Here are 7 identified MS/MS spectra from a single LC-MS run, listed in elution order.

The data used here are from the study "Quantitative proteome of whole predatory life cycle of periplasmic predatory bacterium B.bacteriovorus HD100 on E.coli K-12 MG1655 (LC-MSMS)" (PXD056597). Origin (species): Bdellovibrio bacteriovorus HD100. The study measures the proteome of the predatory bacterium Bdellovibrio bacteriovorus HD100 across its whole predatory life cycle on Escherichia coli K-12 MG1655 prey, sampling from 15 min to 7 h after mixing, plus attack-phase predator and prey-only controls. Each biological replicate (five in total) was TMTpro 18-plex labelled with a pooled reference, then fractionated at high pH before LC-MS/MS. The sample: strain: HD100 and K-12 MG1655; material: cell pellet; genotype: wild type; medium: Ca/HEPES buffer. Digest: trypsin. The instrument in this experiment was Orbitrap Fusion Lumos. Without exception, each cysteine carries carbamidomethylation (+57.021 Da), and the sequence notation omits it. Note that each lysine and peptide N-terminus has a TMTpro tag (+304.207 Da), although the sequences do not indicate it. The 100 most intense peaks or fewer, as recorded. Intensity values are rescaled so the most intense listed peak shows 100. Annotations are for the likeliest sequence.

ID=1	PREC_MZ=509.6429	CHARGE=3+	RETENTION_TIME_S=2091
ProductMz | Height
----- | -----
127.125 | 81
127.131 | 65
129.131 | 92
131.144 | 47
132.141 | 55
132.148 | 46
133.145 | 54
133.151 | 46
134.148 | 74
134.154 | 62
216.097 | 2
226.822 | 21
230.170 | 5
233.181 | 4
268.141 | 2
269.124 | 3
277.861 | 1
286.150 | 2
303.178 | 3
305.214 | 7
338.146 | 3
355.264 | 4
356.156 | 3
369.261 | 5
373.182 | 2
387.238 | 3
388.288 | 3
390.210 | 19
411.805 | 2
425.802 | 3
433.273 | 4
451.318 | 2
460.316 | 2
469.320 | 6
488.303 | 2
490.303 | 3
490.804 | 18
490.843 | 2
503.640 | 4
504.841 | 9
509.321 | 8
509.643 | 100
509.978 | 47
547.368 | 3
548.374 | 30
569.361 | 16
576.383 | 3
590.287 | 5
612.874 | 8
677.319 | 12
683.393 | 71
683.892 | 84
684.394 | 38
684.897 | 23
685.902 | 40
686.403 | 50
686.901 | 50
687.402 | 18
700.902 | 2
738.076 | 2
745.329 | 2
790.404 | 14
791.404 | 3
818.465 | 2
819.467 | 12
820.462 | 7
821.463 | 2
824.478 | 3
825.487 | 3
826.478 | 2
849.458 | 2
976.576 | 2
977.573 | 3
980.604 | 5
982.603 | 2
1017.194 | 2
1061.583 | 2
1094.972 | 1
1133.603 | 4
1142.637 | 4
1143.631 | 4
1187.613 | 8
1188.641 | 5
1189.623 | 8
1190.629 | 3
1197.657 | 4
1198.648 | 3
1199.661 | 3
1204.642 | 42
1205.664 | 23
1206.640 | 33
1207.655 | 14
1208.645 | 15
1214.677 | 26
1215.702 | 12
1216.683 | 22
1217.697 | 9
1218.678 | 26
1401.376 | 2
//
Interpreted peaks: y2 +QR at 303.178, y3 +S at 390.210, y5 +AE at 590.287, y6 +S at 677.319, y7 +I at 790.404, b1++ +K at 369.261, b2++ +I at 425.802, b3++ +S at 469.320, b4++ +A at 504.841, b5++ +E at 569.361, b6++ +S at 612.874, y2-NH3 at 286.150, y3-NH3 at 373.182, b3-H2O++ at 460.316, p-H2O+++ at 503.640, p+++ at 509.643, intact tag at 305.214, reporter ion at 127.125, reporter ion at 127.131, reporter ion at 129.131, reporter ion at 131.144, reporter ion at 132.141, reporter ion at 132.148, reporter ion at 133.145, reporter ion at 133.151, reporter ion at 134.148, reporter ion at 134.154, p+++ isotope at 509.978, y7 isotope at 791.404
Putative peptide: KISAESQR 0.90
Modified residues: only the fixed ones; Theoretical neutral mass: 1525.9073 Da; Matched intensity: 52%; Protein match: TolQ protein (tolQ, Q6MQI9); Position in protein: 41-48

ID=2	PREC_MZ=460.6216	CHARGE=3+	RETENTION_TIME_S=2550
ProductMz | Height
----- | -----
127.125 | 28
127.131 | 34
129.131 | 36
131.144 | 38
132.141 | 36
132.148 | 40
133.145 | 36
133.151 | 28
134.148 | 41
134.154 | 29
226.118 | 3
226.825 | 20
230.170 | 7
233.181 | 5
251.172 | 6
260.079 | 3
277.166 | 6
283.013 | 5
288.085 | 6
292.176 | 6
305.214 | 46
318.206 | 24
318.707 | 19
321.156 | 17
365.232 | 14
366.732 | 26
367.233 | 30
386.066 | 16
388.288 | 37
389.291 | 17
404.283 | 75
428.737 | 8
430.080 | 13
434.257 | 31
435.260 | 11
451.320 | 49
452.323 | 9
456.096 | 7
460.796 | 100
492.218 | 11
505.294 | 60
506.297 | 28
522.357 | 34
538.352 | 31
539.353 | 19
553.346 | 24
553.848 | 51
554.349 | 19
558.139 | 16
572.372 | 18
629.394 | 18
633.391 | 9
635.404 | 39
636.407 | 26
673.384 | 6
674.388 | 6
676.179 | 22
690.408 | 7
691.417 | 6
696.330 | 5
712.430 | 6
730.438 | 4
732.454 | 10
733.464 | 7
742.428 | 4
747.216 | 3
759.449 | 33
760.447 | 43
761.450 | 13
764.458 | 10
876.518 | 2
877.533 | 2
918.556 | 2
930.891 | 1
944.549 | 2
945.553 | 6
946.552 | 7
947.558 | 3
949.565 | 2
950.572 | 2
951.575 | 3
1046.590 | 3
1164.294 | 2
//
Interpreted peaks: y1 +K at 451.320, y2 +A at 522.357, b1 +V at 404.283, b3 +PA at 572.372, b4 +G at 629.394, b5 +T at 730.438, y3-NH3 at 633.391, y4-H2O++ at 367.233, b5-H2O at 712.430, int. PAG at 226.118, intact tag at 305.214, reporter ion at 127.125, reporter ion at 127.131, reporter ion at 129.131, reporter ion at 131.144, reporter ion at 132.141, reporter ion at 132.148, reporter ion at 133.145, reporter ion at 133.151, reporter ion at 134.148, reporter ion at 134.154, y1 isotope at 452.323
Putative peptide: VPAGTQAK 0.99
Modified residues: only the fixed ones; Theoretical neutral mass: 1378.8429 Da; Matched intensity: 41%; Protein match: Mannose-1-phosphate guanyltransferase (Bd0153, Q6MRD5); Position in protein: 317-324

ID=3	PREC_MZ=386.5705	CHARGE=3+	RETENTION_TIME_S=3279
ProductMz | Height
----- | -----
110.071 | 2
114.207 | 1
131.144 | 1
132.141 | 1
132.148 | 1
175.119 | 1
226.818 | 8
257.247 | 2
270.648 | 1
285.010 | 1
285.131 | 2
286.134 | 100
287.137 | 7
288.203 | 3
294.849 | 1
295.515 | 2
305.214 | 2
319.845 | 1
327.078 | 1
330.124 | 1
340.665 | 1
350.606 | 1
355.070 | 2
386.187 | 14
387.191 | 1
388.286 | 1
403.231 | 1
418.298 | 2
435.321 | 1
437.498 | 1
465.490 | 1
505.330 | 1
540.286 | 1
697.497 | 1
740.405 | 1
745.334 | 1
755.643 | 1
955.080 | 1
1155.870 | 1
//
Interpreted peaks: y1 +R at 175.119, y2 +L at 288.203, y3 +D at 403.231, y4 +H at 540.286, y4++ at 270.648, y6 +SL at 740.405, b1 +I at 418.298, b2 +S at 505.330, H immonium at 110.071, intact tag at 305.214, reporter ion at 131.144, reporter ion at 132.141, reporter ion at 132.148
Putative peptide: ISLHDLR 0.90
Modified residues: only the fixed ones; Theoretical neutral mass: 1156.6889 Da; Matched intensity: 11%; Protein match: Type II secretion system protein GspN (Bd1583, Q6MMP3); Position in protein: 145-151

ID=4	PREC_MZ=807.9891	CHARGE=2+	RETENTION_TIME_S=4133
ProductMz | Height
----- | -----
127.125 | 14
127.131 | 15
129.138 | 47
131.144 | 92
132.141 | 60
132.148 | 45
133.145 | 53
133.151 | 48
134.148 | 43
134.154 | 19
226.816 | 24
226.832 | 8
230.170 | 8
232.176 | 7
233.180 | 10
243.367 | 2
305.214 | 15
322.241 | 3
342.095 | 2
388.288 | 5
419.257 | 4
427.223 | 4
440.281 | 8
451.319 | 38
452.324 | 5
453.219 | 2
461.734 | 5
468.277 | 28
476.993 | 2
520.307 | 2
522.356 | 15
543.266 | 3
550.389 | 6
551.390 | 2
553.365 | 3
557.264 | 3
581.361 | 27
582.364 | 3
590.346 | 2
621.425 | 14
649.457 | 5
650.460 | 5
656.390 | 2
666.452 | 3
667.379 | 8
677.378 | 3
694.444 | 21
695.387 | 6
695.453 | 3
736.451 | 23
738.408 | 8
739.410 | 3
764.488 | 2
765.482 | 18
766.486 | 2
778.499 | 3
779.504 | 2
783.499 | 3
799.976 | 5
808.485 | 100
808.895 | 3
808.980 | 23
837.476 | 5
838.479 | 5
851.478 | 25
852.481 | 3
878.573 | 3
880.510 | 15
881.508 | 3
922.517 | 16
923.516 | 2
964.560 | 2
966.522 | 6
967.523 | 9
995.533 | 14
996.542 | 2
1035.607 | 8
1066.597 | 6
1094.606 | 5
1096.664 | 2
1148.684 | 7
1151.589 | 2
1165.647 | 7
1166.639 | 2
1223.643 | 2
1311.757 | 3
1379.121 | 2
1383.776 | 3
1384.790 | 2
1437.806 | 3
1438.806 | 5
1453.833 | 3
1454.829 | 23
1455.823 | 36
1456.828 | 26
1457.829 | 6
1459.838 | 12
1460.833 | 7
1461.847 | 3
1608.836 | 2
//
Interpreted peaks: y1 +K at 451.319, y2 +V at 550.389, y3 +V at 649.457, y4 +E at 778.499, b1 +N at 419.257, b2 +T at 520.307, b3 +F at 667.379, b4 +A at 738.408, b5 +V at 837.476, b6 +E at 966.522, y8-NH3++ at 590.346, intact tag at 305.214, reporter ion at 127.125, reporter ion at 127.131, reporter ion at 129.138, reporter ion at 131.144, reporter ion at 132.141, reporter ion at 132.148, reporter ion at 133.145, reporter ion at 133.151, reporter ion at 134.148, reporter ion at 134.154, y1 isotope at 452.324, y2 isotope at 551.390, b4 isotope at 739.410, y4 isotope at 779.504, b5 isotope at 838.479
Putative peptide: NTFAVEVVK 0.90
Modified residues: only the fixed ones; Theoretical neutral mass: 1613.9638 Da; Matched intensity: 45%; Protein match: FMN oxidoreductase (Bd2664, Q6MJV4); Position in protein: 189-197
Apparently also in the isolation window: YLLANDVAK (2+, m/z 807.99): y2 at 522.356, b2 at 581.361, y3 at 621.425, b3 at 694.444, y4 at 736.451, b4 at 765.482

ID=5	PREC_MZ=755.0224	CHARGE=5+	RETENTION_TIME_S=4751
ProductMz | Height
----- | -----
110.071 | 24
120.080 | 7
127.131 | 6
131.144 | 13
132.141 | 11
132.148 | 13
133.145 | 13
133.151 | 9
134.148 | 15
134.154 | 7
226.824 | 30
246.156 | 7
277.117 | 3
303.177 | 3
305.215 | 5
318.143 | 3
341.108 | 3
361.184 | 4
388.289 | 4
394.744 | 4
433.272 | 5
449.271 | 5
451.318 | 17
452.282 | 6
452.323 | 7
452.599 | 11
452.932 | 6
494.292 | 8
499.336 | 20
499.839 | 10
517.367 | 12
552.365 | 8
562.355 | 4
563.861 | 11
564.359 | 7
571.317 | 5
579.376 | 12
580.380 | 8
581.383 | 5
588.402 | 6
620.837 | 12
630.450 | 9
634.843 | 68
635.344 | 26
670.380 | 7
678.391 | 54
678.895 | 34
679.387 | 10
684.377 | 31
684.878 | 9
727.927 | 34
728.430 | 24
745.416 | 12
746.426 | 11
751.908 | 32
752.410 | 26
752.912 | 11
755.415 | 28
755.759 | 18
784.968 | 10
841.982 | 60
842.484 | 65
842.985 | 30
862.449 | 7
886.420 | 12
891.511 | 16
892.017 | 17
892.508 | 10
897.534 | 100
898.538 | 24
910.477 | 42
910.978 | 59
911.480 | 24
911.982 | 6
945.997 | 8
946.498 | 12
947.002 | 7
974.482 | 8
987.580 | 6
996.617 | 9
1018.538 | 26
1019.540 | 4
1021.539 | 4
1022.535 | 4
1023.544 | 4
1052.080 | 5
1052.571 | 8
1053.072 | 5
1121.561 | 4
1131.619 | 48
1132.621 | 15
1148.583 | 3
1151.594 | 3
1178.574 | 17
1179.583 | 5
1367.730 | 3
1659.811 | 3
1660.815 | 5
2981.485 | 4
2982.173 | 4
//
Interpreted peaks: y2 +AR at 246.156, y3 +G at 303.177, y8 at 886.420, y11++ +PSK at 751.908, y14++ +PGY at 910.477, y15++ +A at 945.997, b1 +F at 452.282, b3++ +LK at 499.336, b4++ +E at 563.861, b6++ +ND at 678.391, b7++ +V at 727.927, b9++ +ID at 841.982, b10++ +V at 891.511, int. PGY at 318.143, F immonium at 120.080, intact tag at 305.215, reporter ion at 127.131, reporter ion at 131.144, reporter ion at 132.141, reporter ion at 132.148, reporter ion at 133.145, reporter ion at 133.151, reporter ion at 134.148, reporter ion at 134.154, b3++ isotope at 499.839, b4++ isotope at 564.359, b6++ isotope at 678.895, b7++ isotope at 728.430, y11++ isotope at 752.410, y11++ 2nd isotope at 752.912, b9++ isotope at 842.484, b9++ 2nd isotope at 842.985, b10++ isotope at 892.017, y14++ isotope at 910.978, y14++ 2nd isotope at 911.480, y14++ 3rd isotope at 911.982, y15++ isotope at 946.498, y15++ 2nd isotope at 947.002
Putative peptide: FLKENDVIDVVAPGYPSKPEEVEGAR 0.99
Modified residues: only the fixed ones; Theoretical neutral mass: 3770.0712 Da; Matched intensity: 49%; Protein match: Microcin C7 self-immunity protein (mccF, Q6MLQ7); Position in protein: 5-30

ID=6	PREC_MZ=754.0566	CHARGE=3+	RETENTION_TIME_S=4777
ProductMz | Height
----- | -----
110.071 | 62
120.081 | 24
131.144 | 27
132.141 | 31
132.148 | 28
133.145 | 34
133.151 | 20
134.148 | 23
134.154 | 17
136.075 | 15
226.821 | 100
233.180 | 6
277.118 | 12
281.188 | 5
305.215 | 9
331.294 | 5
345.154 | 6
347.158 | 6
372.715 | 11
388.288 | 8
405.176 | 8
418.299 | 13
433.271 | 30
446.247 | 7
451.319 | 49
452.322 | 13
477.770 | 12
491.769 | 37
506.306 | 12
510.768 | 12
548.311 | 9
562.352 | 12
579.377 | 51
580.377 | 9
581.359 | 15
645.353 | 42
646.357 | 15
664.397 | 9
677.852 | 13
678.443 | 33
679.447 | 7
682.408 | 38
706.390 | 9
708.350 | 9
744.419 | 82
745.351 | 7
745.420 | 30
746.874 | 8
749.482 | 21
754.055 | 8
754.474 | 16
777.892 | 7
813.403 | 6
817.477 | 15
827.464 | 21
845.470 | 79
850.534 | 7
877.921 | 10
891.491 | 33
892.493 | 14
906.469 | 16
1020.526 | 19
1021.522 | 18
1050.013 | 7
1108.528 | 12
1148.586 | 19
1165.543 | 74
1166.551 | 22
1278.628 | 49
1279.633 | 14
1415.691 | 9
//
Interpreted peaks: y4 at 506.306, y6 +AE at 706.390, y8 +EA at 906.469, y10 +SD at 1108.528, y11 +G at 1165.543, y12 +L at 1278.628, y13 +H at 1415.691, y13++ at 708.350, b1 +L at 418.299, b2 +Y at 581.359, b3 +T at 682.408, b4 +Y at 845.470, b5++ +H at 491.769, b6++ +L at 548.311, b9++ +GSD at 677.852, b11++ +EA at 777.892, b12++ +A at 813.403, b13++ +E at 877.921, b3-H2O at 664.397, b4-H2O at 827.464, a4 at 817.477, p+++ at 754.055, H immonium at 110.071, F immonium at 120.081, Y immonium at 136.075, intact tag at 305.215, reporter ion at 131.144, reporter ion at 132.141, reporter ion at 132.148, reporter ion at 133.145, reporter ion at 133.151, reporter ion at 134.148, reporter ion at 134.154, y11 isotope at 1166.551, y12 isotope at 1279.633
Putative peptide: LYTYHLGSDEAAEALFR 0.99
Modified residues: only the fixed ones; Theoretical neutral mass: 2259.1496 Da; Matched intensity: 52%; Protein match: Putative soluble lytic transglycosylase (mltE, Q6MNV6); Position in protein: 369-385
Apparently also in the isolation window: GAPDVFEQFNTAVQK (3+, m/z 753.75): b2 at 433.271, y1 at 451.319, y2 at 579.377, b4 at 645.353, y3 at 678.443, b5 at 744.419, y4 at 749.482, y5 at 850.534, b6 at 891.491, b7 at 1020.526, b8 at 1148.586

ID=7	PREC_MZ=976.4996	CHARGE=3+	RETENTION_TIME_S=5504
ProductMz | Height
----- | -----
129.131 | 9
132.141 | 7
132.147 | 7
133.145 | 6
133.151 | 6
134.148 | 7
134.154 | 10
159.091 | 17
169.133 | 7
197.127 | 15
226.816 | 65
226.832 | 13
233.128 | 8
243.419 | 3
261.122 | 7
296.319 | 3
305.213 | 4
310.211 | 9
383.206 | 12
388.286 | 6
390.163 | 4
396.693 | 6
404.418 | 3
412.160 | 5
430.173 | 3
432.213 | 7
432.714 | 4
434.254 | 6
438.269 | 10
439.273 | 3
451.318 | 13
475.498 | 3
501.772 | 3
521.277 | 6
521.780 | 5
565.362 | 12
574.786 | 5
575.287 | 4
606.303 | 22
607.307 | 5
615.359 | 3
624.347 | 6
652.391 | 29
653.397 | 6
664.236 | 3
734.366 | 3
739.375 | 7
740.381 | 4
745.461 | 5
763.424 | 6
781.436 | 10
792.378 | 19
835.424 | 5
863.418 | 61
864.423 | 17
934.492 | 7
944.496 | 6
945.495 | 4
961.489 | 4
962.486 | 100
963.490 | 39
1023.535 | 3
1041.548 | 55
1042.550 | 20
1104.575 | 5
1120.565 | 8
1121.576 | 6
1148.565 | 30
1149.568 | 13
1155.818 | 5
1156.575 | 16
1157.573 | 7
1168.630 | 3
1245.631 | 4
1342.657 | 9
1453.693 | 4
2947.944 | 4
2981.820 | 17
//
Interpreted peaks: y1 +K at 451.318, y2 +N at 565.362, y3 +S at 652.391, y4 +E at 781.436, y5 +Y at 944.496, y6 +P at 1041.548, y6++ at 521.277, y7 +D at 1156.575, y8 +W at 1342.657, b1 +E at 434.254, b3 +GD at 606.303, b4 +W at 792.378, b5 +A at 863.418, b6 +V at 962.486, b7 +W at 1148.565, y4-H2O at 763.424, y6-H2O at 1023.535, y9-NH3 at 1453.693, a5 at 835.424, a6 at 934.492, a7 at 1120.565, int. PV-CO at 169.133, int. PV at 197.127, int. PY-CO at 233.128, int. PY at 261.122, int. PVI at 310.211, int. VWP at 383.206, int. PYE at 390.163, int. QWD at 430.173, int. PVIQ at 438.269, int. PVIQW at 624.347, int. PVIQWD at 739.375, W immonium at 159.091, intact tag at 305.213, reporter ion at 129.131, reporter ion at 132.141, reporter ion at 132.147, reporter ion at 133.145, reporter ion at 133.151, reporter ion at 134.148, reporter ion at 134.154, int. PVIQ isotope at 439.273, y6++ isotope at 521.780, b3 isotope at 607.307, y3 isotope at 653.397, int. PVIQWD isotope at 740.381, b5 isotope at 864.423, y5 isotope at 945.495, b6 isotope at 963.490, y6 isotope at 1042.550, a7 isotope at 1121.576, b7 isotope at 1149.568, y7 isotope at 1157.573
Putative peptide: EGDWAVWPVIQWDPYESNK 0.99
Modified residues: only the fixed ones; Theoretical neutral mass: 2926.4787 Da; Matched intensity: 80%; Protein match: Dipeptide transport system permease protein (dppC, Q6MQU7); Position in protein: 89-107